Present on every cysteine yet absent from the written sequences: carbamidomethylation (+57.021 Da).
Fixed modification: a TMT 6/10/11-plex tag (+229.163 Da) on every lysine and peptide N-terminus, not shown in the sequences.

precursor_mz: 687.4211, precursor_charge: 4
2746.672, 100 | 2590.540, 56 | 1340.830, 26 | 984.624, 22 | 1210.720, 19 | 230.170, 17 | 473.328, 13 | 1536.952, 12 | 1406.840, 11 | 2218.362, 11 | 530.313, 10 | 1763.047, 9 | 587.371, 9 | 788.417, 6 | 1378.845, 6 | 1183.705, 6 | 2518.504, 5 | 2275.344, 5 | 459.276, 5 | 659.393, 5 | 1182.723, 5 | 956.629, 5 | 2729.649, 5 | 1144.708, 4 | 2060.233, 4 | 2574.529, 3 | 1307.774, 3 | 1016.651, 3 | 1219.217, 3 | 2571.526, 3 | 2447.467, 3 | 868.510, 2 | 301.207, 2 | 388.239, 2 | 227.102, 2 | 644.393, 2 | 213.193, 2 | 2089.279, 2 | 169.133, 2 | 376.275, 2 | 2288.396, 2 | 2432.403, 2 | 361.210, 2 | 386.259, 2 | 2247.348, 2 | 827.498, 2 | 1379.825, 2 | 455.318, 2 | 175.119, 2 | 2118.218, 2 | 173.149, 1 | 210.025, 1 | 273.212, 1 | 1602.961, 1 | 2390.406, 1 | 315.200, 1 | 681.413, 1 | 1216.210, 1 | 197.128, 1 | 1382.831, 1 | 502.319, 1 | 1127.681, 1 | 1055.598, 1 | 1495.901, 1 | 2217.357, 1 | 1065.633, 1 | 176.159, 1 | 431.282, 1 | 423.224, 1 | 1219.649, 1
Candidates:
1) ASAAPKPEPVPVQKGEPK (prob. 99%)
Mods: only the fixed ones | Calculated monoisotopic mass: 2745.6564 Da | Share of listed intensity explained: 65% | Bonds covered: 13 of 17 | Protein match: PDZ and LIM domain protein 5 (PDLIM5, Q96HC4) | Protein positions: 84-101 | Residues whose order the peaks leave open: P5-K6, P7-E8, P11-V12, G15-E16
Fragment matches:
230.17 → intact tag
273.21 → a(1)
301.21 → b(1)
376.28 → y(1)
388.24 → b(2)
423.22 → internal-PEPV
431.28 → a(3)
455.32 → y(2)-H2O
459.28 → b(3)
473.33 → y(2)
502.32 → a(4)
530.31 → b(4)
659.39 → y(4)
681.41 → internal-PKPE
868.51 → internal-PVQKGE
956.63 → a(6)
984.62 → b(6)
1016.65 → y(5)
1127.68 → y(6)-NH3
1144.71 → y(6)
1182.72 → a(8)
1210.72 → b(8)
1307.77 → b(9)
1340.83 → y(8)
1378.85 → a(10)
1406.84 → b(10)
1536.95 → y(10)
1602.96 → b(12)
1763.05 → y(12)
2217.36 → y(14)
2288.40 → y(15)
2746.67 → prec

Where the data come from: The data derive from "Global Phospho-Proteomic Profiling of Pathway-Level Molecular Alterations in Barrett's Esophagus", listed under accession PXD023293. The origin of the sample is Homo sapiens. Conditions of this sample: material: esophageal biopsy; multiplexed: Barrett's esophagus, paired adjacent normal and non-Barrett's control biopsies. Proteins were cut into peptides with trypsin. MS instrument: Q Exactive HF-X. Charge deconvolution was applied to those fragments whose charge was readable.